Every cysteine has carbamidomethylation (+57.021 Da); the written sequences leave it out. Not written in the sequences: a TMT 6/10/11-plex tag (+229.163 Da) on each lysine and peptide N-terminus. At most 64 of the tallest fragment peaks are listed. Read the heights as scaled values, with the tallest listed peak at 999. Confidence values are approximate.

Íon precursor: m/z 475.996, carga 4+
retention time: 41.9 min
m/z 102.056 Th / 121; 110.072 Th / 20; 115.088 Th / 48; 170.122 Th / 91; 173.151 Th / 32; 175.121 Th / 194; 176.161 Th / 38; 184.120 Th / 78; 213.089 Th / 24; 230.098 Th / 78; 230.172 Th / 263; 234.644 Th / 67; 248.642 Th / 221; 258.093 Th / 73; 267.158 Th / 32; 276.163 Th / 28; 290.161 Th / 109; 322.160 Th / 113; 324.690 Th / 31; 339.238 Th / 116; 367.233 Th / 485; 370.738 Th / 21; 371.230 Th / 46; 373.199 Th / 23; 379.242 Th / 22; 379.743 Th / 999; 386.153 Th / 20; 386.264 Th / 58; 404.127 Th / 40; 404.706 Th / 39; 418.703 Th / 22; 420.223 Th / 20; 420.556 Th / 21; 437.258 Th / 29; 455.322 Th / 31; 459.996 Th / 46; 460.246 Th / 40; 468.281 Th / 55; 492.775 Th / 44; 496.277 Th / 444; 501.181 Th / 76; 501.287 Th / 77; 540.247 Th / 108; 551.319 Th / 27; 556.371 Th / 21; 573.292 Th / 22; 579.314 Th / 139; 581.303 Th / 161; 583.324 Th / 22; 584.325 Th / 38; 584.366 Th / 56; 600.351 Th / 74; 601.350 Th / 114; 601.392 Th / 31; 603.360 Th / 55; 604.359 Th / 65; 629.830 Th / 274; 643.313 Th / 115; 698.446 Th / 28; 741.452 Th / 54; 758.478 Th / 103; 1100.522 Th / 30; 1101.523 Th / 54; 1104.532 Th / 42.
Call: HEM[Oxidation]PCQDPKER, very high
Mods: oxidation on M3
Intensity explained: 77%
Backbone bonds with an ion: 8 of 10
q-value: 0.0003
Source protein: Glutamate synthase (NADPH), homotetrameric (Dhaf_3501, B8FQ58)
Position in protein: 8-18
Organism: Desulfitobacterium hafniense
Precursor neutral mass: 1899.955 Da
Order not shown by the fragments: P8-E10
Labelled peaks:
m/z 102.056 Th / 121 (Imm-E); 110.072 Th / 20 (Imm-H); 115.088 Th / 48 (?); 170.122 Th / 91 (?); 173.151 Th / 32 (?); 175.121 Th / 194 (y1+); 176.161 Th / 38 (?); 184.120 Th / 78 (b1++); 213.089 Th / 24 (int DP); 230.098 Th / 78 (int PC-CO); 230.172 Th / 263 (cleaved tag); 234.644 Th / 67 (?); 248.642 Th / 221 (b2++); 258.093 Th / 73 (int PC); 267.158 Th / 32 (?); 276.163 Th / 28 (?); 290.161 Th / 109 (?); 322.160 Th / 113 (b3++); 324.690 Th / 31 (?); 339.238 Th / 116 (a1+); 367.233 Th / 485 (b1+); 370.738 Th / 21 (y4-H2O++); 371.230 Th / 46 (y4-NH3++); 373.199 Th / 23 (?); 379.242 Th / 22 (?); 379.743 Th / 999 (y4++); 386.153 Th / 20 (int PCQ); 386.264 Th / 58 (?); 404.127 Th / 40 (int CQD); 404.706 Th / 39 (?); 418.703 Th / 22 (?); 420.223 Th / 20 (y8+++); 420.556 Th / 21 (y8+++ M+1); 437.258 Th / 29 (y5++); 455.322 Th / 31 (int PK); 459.996 Th / 46 (parent-CH4SO++++); 460.246 Th / 40 (parent-CH4SO++++ M+1); 468.281 Th / 55 (a2+); 492.775 Th / 44 (y6-NH3++); 496.277 Th / 444 (b2+); 501.181 Th / 76 (int PCQD); 501.287 Th / 77 (y6++); 540.247 Th / 108 (?); 551.319 Th / 27 (?); 556.371 Th / 21 (?); 573.292 Th / 22 (?); 579.314 Th / 139 (b3-CH4SO+); 581.303 Th / 161 (y7++); 583.324 Th / 22 (?); 584.325 Th / 38 (?); 584.366 Th / 56 (int PKE); 600.351 Th / 74 (?); 601.350 Th / 114 (?); 601.392 Th / 31 (?); 603.360 Th / 55 (?); 604.359 Th / 65 (?); 629.830 Th / 274 (y8++); 643.313 Th / 115 (b3+); 698.446 Th / 28 (?); 741.452 Th / 54 (y4-NH3+); 758.478 Th / 103 (y4+); 1100.522 Th / 30 (?); 1101.523 Th / 54 (?); 1104.532 Th / 42 (?).

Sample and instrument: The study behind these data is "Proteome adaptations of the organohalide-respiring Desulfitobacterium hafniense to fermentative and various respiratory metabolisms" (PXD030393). The sample comes from Desulfitobacterium hafniense DCB-2. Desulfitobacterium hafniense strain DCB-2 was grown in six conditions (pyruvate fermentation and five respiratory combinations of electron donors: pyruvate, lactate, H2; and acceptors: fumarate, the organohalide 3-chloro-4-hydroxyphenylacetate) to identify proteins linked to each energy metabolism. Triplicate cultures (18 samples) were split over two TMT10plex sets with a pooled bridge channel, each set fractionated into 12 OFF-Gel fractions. Recorded for this sample: strain: DCB-2; material: cells; extract: OFF-Gel peptide fraction; fraction: 05. Proteolysis was carried out with trypsin. Run on Orbitrap Fusion Lumos, fragmented with HCD.